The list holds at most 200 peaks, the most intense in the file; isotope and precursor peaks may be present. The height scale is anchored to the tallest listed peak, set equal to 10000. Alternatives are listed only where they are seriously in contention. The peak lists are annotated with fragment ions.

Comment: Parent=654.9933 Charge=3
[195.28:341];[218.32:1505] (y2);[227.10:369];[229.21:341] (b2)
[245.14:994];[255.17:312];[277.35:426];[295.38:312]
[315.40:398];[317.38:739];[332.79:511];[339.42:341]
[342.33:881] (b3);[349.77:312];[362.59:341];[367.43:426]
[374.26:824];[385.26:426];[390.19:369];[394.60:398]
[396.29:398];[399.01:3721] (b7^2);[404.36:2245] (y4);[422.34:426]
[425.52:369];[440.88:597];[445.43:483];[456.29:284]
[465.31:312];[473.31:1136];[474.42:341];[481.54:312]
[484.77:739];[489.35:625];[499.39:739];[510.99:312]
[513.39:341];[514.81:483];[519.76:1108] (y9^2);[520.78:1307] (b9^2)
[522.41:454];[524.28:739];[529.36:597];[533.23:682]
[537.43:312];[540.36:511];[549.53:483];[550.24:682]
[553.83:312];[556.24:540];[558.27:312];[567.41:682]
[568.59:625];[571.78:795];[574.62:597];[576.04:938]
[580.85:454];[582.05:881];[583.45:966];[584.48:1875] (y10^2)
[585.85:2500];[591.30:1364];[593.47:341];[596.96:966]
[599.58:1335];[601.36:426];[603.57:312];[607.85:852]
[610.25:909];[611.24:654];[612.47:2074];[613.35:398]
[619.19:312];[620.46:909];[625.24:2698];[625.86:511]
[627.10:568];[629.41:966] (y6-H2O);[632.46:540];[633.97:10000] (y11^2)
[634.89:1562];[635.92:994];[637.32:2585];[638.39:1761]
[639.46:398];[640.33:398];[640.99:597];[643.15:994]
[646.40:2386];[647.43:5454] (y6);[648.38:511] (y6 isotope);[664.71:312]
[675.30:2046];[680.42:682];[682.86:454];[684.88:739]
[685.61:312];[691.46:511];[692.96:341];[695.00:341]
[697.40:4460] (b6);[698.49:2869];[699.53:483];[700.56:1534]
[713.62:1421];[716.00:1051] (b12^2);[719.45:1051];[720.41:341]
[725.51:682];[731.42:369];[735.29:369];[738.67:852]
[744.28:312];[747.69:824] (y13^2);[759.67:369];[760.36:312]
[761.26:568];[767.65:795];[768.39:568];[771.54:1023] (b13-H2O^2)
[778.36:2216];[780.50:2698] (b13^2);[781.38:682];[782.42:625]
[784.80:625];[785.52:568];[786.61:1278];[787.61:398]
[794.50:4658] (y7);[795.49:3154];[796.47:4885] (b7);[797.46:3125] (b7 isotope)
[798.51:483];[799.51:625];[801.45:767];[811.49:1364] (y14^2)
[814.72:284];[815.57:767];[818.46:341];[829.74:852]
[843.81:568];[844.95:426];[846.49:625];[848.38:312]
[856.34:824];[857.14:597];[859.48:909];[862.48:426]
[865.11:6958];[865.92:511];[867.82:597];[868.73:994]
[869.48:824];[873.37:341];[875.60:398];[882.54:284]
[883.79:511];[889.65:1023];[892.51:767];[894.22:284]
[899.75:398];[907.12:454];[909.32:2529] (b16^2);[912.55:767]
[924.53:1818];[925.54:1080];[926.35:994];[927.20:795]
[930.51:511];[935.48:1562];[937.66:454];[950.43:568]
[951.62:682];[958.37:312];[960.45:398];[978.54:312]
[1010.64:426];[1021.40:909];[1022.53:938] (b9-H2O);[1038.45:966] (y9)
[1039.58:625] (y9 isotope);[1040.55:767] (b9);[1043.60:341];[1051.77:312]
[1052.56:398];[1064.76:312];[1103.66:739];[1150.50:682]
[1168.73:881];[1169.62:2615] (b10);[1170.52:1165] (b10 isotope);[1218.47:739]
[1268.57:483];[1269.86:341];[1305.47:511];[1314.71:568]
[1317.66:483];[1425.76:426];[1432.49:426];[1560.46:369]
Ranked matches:
- VELQQVVEDEFNESVAK (99%)
Modifications: none | Molecular formula: C85H135N21O32 | Theoretical neutral mass: 1961.9582 Da | Share of listed intensity explained: 33% | Bond coverage: 13 of 16 | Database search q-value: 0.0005

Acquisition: The study's record names Bathymodiolus thermophilus and Bathymodiolus azoricus. Sample conditions: material: gill tissue. Digestion enzyme: trypsin. MS2 resolution: low (0.5 m/z tolerance).